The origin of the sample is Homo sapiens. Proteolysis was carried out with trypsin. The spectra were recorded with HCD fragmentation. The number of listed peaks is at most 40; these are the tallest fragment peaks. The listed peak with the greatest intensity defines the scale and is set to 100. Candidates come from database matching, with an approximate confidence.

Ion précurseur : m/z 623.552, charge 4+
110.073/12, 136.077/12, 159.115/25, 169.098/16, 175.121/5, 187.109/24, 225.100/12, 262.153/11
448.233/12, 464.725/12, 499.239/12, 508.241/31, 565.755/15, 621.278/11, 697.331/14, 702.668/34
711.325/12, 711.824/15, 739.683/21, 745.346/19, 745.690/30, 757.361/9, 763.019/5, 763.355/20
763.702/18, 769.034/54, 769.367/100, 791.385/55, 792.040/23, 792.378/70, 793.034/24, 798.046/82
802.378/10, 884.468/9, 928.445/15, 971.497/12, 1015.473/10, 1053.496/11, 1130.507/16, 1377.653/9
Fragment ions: 175.121 (y(1)) | 262.153 (y(2)) | 448.233 (y(3)) | 791.385 (y(6)) | 928.445 (y(7)) | 464.725 (y(7)²⁺) | 1015.473 (y(8)) | 508.241 (y(8)²⁺) | 1130.507 (y(9)) | 565.755 (y(9)²⁺) | 711.325 (y(11)²⁺) | 1053.496 (y(17)²⁺) | 702.668 (y(17)³⁺) | 745.346 (y(18)³⁺) | 769.034 (y(19)³⁺) | 798.046 (y(20)³⁺) | 187.109 (b(2)) | 499.239 (y(8)-H2O²⁺) | 621.278 (y(10)-NH3²⁺) | 169.098 (b(2)-H2O) | 159.115 (a(2)) | 225.100 (int SH) | 110.073 (immonium H) | 136.077 (immonium Y) | 711.824 (y(11)²⁺ iso1) | 769.367 (y(19)³⁺ iso1)
Sequence: VSAQGQRTLEYQDSHSQQWSR [0.99]
PTMs: none
Elemental formula: C104H159N35O37
Protein: Apoptosis facilitator Bcl-2-like protein 14 (BCL2L14, Q9BZR8)
Position in protein: 112-132
Precursor neutral mass: 2490.179 Da